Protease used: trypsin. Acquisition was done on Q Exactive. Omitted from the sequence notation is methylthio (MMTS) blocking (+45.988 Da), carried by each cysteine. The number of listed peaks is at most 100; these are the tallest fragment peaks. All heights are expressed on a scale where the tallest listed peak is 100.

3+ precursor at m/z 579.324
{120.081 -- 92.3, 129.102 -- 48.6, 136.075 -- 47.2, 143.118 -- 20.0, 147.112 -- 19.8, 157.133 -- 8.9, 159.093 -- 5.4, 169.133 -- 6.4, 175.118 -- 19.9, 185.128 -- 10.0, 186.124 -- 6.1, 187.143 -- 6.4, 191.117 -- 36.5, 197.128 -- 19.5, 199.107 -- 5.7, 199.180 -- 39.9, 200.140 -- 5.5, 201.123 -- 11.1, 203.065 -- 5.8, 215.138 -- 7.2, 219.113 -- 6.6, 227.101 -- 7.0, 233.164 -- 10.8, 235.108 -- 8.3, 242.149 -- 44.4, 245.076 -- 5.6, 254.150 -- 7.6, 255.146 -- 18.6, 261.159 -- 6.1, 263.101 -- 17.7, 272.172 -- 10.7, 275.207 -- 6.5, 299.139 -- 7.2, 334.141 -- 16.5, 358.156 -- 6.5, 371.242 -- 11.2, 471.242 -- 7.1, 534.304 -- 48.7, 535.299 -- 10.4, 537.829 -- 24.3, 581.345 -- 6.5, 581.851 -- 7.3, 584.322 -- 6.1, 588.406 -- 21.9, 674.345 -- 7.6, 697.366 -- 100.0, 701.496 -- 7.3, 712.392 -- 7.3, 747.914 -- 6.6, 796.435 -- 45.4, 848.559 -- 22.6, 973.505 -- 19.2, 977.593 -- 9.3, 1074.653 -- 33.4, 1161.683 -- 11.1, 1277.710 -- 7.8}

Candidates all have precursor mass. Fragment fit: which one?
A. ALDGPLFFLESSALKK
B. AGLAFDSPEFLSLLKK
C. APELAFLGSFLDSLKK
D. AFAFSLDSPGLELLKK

Option: B; peptide: AGLAFDSPEFLSLLKK.

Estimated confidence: near certain, 99%
Ion assignments: 120.081 (imm. F), 129.102 (y1-H2O+), 242.149 (b3+), 1074.653 (y9+), 537.829 (y9++), 848.559 (y7+), 588.406 (y5+), 147.112 (y1+), 334.141 (AFD internal), 1161.683 (y10+), 977.593 (y8+), 581.851 (y10++ 13C), 701.496 (y6+), 712.392 (y12++), 747.914 (y13++), 275.207 (y2+), 581.345 (y10++)
Probably co-isolated: LLDEIAANVVYYVPR/3 at m/z 578.99, with 175.118 (y1+), 272.172 (y2+), 371.242 (y3+), 471.242 (b4+), 534.304 (y4+), 697.366 (y5+), 796.435 (y6+)